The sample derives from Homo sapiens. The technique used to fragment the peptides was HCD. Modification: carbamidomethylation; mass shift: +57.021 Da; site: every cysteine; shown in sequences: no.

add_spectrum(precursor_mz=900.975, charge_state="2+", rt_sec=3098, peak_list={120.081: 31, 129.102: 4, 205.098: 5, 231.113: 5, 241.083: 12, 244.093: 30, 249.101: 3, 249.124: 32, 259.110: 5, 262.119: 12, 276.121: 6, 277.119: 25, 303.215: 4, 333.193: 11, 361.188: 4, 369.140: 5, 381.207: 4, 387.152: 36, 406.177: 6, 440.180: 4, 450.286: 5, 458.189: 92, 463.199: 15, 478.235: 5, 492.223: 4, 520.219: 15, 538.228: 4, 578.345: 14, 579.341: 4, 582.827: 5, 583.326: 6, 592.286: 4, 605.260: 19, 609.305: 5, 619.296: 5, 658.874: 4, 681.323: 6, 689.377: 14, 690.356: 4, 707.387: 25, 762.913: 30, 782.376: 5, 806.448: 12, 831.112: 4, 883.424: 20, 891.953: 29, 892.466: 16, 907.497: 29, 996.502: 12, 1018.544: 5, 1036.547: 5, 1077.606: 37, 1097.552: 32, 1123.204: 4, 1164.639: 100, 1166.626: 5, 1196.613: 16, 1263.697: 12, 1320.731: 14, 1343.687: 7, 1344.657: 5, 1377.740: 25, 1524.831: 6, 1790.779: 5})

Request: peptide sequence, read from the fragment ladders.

With a charge of 2+, the precursor at m/z 900.975 amounts to 1799.935 Da as a neutral molecule.

y-ion ladder, read starting at the C-terminus, from H2O plus a proton (19.018):
y2 303.215: +284.197 = a gap that could be K + R
y3 450.286: +147.071 = F
y4 578.345: +128.059 = Q
y5 707.387: +129.042 = E
y6 806.448: +99.061 = V
y7 907.497: +101.049 = T
y9 1077.606: +170.109 = a gap that could be A + V, or G + L/I
y10 1164.639: +87.033 = S
y11 1263.697: +99.058 = V
y12 1320.731: +57.034 = G
y13 1377.740: +57.009 = G
Delta mass, final y ion to intact peptide (MH+): 423.20 = a gap, left open

The b series goes from the N-terminus, and its starting value is a proton (1.007):
b2 277.119: +276.112 = a gap that could be E + F
b 538.228: +261.109 = a gap that could be F + N

Given the precursor mass, the b ion at 277.119 and the y ion at 1377.740 break bonds that are 147.09 apart: F

What the steps support is [276.112]FGGVS[170.109]TVEQF[284.197]; they leave the rest open.

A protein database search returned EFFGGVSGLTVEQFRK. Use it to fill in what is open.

Gap 276.112 -> EF (276.111)
Gap 170.109 -> GL (170.106)
Gap 284.197 -> RK (284.196)
The peptide's calculated mass is 1799.921 Da.

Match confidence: 0.90
Explained peaks: y_2+ 303.215, y_3+ 450.286, y_4+ 578.345, y_5+ 707.387, y_6+ 806.448, y_7+ 907.497, y_9+ 1077.606, y_10+ 1164.639, y_10++ 582.827, y_11+ 1263.697, y_12+ 1320.731, y_13+ 1377.740, y_13++ 689.377, y_14+ 1524.831, y_14++ 762.913, b_2+ 277.119, b_5+ 538.228, y_1-H2O+ 129.102, y_5-NH3+ 690.356, b_2-H2O+ 259.110, b_3-H2O+ 406.177, b_4-H2O+ 463.199, b_5-H2O+ 520.219, b_6-H2O+ 619.296, a_2+ 249.124, parent-H2O++ 891.953, parent-NH3++ 892.466, int FG 205.098, int FGG 262.119, int FGGV 361.188, Imm-F 120.081, y_10++ 13C 583.326